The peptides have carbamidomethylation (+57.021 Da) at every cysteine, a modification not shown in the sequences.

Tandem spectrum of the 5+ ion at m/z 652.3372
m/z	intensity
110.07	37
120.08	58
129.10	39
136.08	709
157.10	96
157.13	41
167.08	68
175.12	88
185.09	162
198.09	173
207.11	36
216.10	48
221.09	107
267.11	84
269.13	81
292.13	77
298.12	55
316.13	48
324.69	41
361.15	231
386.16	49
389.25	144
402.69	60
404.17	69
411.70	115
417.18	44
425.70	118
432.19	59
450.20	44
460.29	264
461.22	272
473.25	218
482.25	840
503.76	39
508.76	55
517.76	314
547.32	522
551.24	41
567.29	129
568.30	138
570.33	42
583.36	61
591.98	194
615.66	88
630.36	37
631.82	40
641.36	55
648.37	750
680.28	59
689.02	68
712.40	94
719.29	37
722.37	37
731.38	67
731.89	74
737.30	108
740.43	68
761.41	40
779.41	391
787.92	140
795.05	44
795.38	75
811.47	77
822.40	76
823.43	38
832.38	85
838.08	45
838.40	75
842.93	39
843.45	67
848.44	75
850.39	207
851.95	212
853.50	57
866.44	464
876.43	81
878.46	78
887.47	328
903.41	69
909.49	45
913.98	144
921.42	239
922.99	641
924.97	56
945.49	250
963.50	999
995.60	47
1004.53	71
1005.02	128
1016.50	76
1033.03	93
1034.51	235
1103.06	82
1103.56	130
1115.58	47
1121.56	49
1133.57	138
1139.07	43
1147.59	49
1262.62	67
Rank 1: EHHFEGIALVEKALQAAYGASAPSMTSATLR via the M+1 peak (90%)
Chemical formula: C143H226N40O45S
Theoretical neutral mass: 3255.6346 Da
Backbone bonds with an ion: 26 of 30
Source protein: Aldo-keto reductase family 7 member A3 (AKR7A3, O95154)
Protein positions: 239-269
Taxon: Homo sapiens
Measured neutral mass: 3256.650 Da (M+1 peak)
Residues whose order the peaks leave open: E1-H2, K12-A13, S21-A22, T29-L30
Annotation: 110.07 [imm. H]; 120.08 [imm. F]; 136.08 [imm. Y]; 157.10 [internal PS-CO]; 167.08 [internal PS-H2O]; 175.12 [y1]; 185.09 [internal PS]; 198.09 [internal GAS-H2O]; 216.10 [internal GAS]; 221.09 [internal YG]; 267.11 [b2]; 292.13 [internal AYG]; 298.12 [internal PSM-H2O]; 316.13 [internal PSM]; 324.69 [y6++]; 386.16 [b3-H2O]; 389.25 [y3]; 404.17 [b3]; 417.18 [internal PSMT]; 425.70 [b7++]; 460.29 [y4]; 461.22 [b8++]; 473.25 [y9-H2O++]; 482.25 [y9++]; 517.76 [b9++]; 547.32 [y5]; 551.24 [b4]; 567.29 [b10++]; 568.30 [b15+++]; 591.98 [b16+++]; 615.66 [b17+++]; 630.36 [y6-H2O]; 631.82 [b11++]; 648.37 [y6]; 680.28 [b5]; 689.02 [b19+++]; 719.29 [b6-H2O]; 722.37 [b13-H2O++]; 731.38 [b13++]; 731.89 [b13++ iso1]; 737.30 [b6]; 761.41 [y7-H2O]; 779.41 [y7]; 787.92 [b14++]; 832.38 [b7-H2O]; 848.44 [y8-H2O]; 850.39 [b7]; 851.95 [b15++]; 866.44 [y8]; 878.46 [b16-H2O++]; 887.47 [b16++]; 903.41 [b8-H2O]; 913.98 [b17-H2O++]; 921.42 [b8]; 922.99 [b17++]; 924.97 [y19-H2O++]; 945.49 [y9-H2O]; 963.50 [y9]; 1004.53 [b18++]; 1005.02 [b18++ iso1]; 1016.50 [b9-H2O]; 1033.03 [b19++]; 1034.51 [b9]; 1103.06 [b21-H2O++]; 1103.56 [y11-H2O]; 1115.58 [b10-H2O]; 1121.56 [y11]; 1133.57 [b10]; 1139.07 [b22-NH3++]; 1147.59 [b22++]; 1262.62 [b11]

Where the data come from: Sampled organism(s): Homo sapiens. The proteins had been digested by trypsin. The data were collected using HCD fragmentation.